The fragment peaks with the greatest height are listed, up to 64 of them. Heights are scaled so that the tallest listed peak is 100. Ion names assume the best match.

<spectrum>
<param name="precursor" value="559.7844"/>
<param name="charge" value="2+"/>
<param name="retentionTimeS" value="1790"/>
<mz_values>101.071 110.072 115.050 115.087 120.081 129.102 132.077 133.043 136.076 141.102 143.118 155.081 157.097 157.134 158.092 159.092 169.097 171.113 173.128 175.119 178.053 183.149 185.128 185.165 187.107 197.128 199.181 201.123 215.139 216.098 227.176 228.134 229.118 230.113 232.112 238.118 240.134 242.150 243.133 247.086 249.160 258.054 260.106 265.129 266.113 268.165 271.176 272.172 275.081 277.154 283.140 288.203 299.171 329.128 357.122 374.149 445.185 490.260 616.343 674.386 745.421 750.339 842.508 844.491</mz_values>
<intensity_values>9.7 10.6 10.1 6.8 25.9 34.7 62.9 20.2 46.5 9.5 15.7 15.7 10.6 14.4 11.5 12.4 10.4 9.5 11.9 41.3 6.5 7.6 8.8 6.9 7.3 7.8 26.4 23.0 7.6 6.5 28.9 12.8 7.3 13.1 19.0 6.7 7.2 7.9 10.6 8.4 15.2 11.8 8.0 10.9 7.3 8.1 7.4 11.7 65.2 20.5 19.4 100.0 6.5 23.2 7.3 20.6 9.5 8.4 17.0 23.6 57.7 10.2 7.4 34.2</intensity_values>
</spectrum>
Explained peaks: 175.119 [y1], 288.203 [y2], 490.260 [y4], 674.386 [y6], 745.421 [y7], 844.491 [y8], 275.081 [b2], 374.149 [b3], 445.185 [b4], 158.092 [y1-NH3], 271.176 [y2-NH3], 258.054 [b2-NH3], 357.122 [b3-NH3], 247.086 [a2], 133.043 [Imm-C(cam)]
Plausible peptides: {"NC(cam)VAIASDLR": "very strong"}
PTMs: carbamidomethylation on C2; Molecular formula: C45H79N15O16S; Monoisotopic mass: 1117.5550 Da; Mass error: -0.7 ppm; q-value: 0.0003

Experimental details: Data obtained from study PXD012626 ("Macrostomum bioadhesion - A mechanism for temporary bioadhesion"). The sample originates from Macrostomum lignano. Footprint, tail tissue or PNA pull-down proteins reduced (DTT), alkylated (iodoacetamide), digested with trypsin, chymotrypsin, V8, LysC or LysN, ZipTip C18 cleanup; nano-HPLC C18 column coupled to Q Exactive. Sample conditions: strain: DV1. The protease used was trypsin. The measurements used Q Exactive as the mass spectrometer and HCD for fragmentation.